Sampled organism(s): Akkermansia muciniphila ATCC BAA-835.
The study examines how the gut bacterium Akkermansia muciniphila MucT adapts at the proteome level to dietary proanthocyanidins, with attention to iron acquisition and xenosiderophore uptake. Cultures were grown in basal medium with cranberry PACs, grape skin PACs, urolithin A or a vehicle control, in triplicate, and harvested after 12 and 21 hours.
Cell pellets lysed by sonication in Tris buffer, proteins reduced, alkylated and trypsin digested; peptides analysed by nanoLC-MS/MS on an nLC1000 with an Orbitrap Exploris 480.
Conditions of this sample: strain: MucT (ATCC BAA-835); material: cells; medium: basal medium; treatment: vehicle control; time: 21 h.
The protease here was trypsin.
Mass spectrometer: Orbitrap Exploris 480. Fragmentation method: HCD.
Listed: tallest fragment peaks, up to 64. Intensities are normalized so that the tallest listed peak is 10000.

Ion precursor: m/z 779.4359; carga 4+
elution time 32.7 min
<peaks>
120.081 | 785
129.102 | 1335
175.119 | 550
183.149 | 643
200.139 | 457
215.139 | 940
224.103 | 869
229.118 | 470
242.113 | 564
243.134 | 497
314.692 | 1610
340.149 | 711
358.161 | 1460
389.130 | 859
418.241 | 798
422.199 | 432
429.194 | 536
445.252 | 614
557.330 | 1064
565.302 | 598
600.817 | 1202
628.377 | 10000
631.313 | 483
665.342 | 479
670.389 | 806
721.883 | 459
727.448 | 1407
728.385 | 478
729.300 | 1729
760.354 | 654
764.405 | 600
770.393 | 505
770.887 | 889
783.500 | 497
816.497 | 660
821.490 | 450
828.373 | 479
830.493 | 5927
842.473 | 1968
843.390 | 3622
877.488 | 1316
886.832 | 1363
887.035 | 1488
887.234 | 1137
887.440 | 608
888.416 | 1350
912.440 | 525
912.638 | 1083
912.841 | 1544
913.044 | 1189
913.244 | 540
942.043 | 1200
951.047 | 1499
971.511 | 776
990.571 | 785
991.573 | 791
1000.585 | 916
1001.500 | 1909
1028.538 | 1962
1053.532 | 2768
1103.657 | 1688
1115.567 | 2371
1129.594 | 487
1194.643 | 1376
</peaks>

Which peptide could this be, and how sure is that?
#1 IEDRHLILLKDTLVPGSVSGEDVPLTAAR 99%

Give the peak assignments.
628.38: y6 | 830.49: b14^2 | 1115.57: y11 | 842.47: y8 | 1028.54: y10 | 1103.66: b9 | 314.69: y6^2 | 951.05: b17^2 | 358.16: b3 | 727.45: y7 | 1194.64: b22^2 | 877.49: b7 | 942.04: b17-18^2 | 215.14: a2 | 1000.59: b18^2 | 224.10: int(PGS-18) | 389.13: int(SGED) | 418.24: y4 | 991.57: b18-18^2 | 990.57: b8 | 971.51: y9 | 340.15: b3-18 | 764.41: b6 | 242.11: int(PGS) | 175.12: y1 | 243.13: b2 | 821.49: b14-18^2

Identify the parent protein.
4-hydroxy-3-methylbut-2-en-1-yl diphosphate synthase (flavodoxin) (ispG, B2UKT9), residues 416 to 444.

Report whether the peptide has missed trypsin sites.
2: after R4 and K10.

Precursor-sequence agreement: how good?
By calculation the m/z is 779.4344, which means an error of +1.9 ppm.

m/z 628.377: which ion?
At m/z 628.377 the ion is y6, which denotes the last 6 residues (PLTAAR), charge 1+.